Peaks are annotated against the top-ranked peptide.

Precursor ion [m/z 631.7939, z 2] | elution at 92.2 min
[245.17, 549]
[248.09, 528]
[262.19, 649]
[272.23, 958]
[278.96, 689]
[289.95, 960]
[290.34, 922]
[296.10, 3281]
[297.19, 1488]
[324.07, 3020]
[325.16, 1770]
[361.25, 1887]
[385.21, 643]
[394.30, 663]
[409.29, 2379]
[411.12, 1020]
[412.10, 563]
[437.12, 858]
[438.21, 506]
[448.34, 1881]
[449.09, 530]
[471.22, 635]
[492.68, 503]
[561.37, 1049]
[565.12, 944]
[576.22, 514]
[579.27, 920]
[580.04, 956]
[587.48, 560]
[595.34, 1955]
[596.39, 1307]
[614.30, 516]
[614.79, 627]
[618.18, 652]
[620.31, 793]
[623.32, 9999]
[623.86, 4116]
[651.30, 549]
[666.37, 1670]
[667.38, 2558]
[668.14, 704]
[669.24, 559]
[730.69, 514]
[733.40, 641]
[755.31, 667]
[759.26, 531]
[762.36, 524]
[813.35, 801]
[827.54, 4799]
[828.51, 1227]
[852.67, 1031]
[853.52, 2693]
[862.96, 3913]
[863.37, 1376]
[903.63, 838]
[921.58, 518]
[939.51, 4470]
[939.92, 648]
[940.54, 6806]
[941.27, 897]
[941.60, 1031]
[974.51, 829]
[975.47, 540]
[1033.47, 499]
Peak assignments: 248.09 is y2+ +TK, 361.25 is y3+ +I, 448.34 is y4+ +S, 595.34 is y5+ +F, 666.37 is y6+ +A, 939.51 is y8+ +SW, 324.07 is b2+ +C(cam)Y, 411.12 is b3+ +S, 921.58 is y8-H2O+, 579.27 is b4-H2O+, 296.10 is a2+
Best candidate: C(cam)YSWAFSITK [high]
Modifications: carbamidomethylation on C1; Theoretical neutral mass: 1261.5801 Da; Error: -5.5 ppm; Explained intensity: 23%; Backbone bonds with an ion: 7 of 9; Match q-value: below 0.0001; Protein match: Uncharacterized protein (AB1Y20_022952, A0AB34JFN5); Protein's organism: Prymnesium parvum; Neutral mass: 1261.573 Da; Order not fixed by the main ion series: C1-Y2, T9-K10

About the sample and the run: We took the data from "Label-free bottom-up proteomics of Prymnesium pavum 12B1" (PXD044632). The biological source of the sample is Prymnesium parvum. Proteins were cut into peptides with trypsin. The instrument was Orbitrap Fusion, and the fragmentation method was CID. Expect fragment mass errors of up to 0.5 m/z.